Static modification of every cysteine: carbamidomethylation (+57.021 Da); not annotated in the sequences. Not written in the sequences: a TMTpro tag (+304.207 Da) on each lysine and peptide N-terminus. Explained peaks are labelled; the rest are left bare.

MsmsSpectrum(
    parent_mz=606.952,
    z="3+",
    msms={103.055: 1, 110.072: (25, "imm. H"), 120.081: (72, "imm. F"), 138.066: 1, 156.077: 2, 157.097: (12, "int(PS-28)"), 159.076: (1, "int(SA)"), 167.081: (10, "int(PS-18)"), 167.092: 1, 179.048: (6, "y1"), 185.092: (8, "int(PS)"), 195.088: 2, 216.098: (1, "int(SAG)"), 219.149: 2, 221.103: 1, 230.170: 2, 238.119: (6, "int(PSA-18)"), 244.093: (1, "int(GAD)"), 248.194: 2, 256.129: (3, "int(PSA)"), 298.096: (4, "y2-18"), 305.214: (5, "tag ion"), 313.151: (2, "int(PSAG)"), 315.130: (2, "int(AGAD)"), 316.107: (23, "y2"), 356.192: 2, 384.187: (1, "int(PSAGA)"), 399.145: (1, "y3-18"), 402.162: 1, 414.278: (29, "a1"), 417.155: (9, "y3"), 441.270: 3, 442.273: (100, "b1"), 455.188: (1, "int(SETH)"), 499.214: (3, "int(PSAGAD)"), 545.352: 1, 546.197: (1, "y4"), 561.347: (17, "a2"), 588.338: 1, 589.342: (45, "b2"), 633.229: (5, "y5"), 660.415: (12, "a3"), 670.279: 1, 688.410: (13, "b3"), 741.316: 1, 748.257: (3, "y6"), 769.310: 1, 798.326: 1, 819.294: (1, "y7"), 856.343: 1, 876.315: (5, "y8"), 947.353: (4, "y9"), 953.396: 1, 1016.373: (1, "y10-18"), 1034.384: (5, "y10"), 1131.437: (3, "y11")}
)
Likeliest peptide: HFVPSAGADSETHC (0.99)
Modified residues: only the fixed ones
Chemical formula: C71[13C]7H116N20[15N]2O26S
Calculated monoisotopic mass: 1817.8327 Da
Matched intensity: 94%
Bonds covered: 13 of 13
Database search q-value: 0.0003
Protein: Solute carrier organic anion transporter family member 1B1 (SLCO1B1, Q9Y6L6)
Taxon: Homo sapiens
Measured neutral mass: 1817.834 Da
Residues whose order the peaks leave open: none

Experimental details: The sample under study is from Homo sapiens. Experimental condition: strain: HepaRG. The digesting enzyme was trypsin.